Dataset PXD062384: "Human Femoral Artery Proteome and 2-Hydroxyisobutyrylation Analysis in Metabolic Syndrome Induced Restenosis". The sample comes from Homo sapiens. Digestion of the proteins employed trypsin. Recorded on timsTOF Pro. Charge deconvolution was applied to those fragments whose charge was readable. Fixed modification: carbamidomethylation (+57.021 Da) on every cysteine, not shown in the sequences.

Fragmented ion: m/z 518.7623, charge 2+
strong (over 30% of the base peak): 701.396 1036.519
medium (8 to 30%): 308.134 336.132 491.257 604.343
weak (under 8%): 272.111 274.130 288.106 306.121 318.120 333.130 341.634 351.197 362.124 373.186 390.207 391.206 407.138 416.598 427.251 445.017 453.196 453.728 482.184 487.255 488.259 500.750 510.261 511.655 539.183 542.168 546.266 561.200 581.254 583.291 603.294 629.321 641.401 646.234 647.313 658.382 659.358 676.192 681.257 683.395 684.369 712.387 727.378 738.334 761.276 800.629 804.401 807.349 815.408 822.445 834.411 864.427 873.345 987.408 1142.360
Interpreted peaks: 390.207 [y3 +QSR], 491.257 [y4 +T], 604.343 [y5 +L], 701.396 [y6 +P], 351.197 [y6^2+], 336.132 [b3 +[Gln->pyro-Glu]-QSH], 546.266 [b5 +PL], 647.313 [b6 +T], 373.186 [y3-NH3], 683.395 [y6-H2O], 684.369 [y6-NH3], 318.120 [b3-H2O], 308.134 [a3], 1036.519 [p]
Call: [Gln->pyro-Glu]-QSHPLTQSR, 0.99
Elemental formula: C43H69N15O15; Calculated monoisotopic mass: 1035.5098 Da; Bond coverage: 4 of 8; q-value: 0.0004; Protein match: Tensin-1 (TNS1, Q9HBL0); Organism: Homo sapiens; Residues the ladder does not order: Q1-H3, Q7-R9